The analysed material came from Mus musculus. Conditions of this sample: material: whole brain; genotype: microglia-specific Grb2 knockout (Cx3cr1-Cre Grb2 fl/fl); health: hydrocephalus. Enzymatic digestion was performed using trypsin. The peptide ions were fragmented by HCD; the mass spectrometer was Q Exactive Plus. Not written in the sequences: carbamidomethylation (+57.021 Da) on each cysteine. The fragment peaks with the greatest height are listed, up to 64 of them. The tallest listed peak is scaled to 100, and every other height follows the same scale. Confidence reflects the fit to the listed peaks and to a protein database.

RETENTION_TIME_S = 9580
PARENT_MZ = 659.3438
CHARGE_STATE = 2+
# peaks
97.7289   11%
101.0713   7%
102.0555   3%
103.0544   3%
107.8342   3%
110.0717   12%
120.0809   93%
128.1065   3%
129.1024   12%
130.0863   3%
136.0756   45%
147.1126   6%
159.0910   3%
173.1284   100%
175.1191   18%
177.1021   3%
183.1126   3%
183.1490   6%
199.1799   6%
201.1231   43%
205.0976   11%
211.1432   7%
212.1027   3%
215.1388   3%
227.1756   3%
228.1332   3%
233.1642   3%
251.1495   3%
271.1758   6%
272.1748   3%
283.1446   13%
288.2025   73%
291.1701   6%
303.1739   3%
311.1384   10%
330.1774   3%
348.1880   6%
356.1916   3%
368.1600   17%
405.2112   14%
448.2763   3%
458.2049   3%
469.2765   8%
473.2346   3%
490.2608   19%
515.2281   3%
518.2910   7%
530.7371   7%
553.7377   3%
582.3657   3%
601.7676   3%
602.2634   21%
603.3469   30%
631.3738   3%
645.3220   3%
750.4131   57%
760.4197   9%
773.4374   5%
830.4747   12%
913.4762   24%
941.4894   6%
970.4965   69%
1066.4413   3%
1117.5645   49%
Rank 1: SLFGYFLSDLR, probability 0.99
Chemical formula: C63H92N14O17
Monoisotopic mass: 1316.6765 Da
Explained intensity: 77%
Bond coverage: 8 of 10
From protein: Fructose-2,6-bisphosphatase TIGAR (Tigar, Q8BZA9)
Position in protein: 204-214
Measured neutral mass: 1316.673 Da
Order taken from the database: S1-L2, S8-D9
Peak labels:
m/z 175.1191: y1+ +R
m/z 288.2025: y2+ +L
m/z 490.2608: y4+ +SD
m/z 603.3469: y5+ +L
m/z 750.4131: y6+ +F
m/z 913.4762: y7+ +Y
m/z 970.4965: y8+ +G
m/z 1117.5645: y9+ +F
m/z 201.1231: b2+ +SL
m/z 348.1880: b3+ +F
m/z 405.2112: b4+ +G
m/z 271.1758: y2-NH3+
m/z 473.2346: y4-NH3+
m/z 183.1126: b2-H2O+
m/z 330.1774: b3-H2O+
m/z 173.1284: a2+
m/z 177.1021: int(FG-CO)
m/z 205.0976: int(FG)
m/z 283.1446: int(YF-CO)
m/z 311.1384: int(YF)
m/z 368.1600: int(FGY)
m/z 515.2281: int(FGYF)
m/z 120.0809: imm. F
m/z 136.0756: imm. Y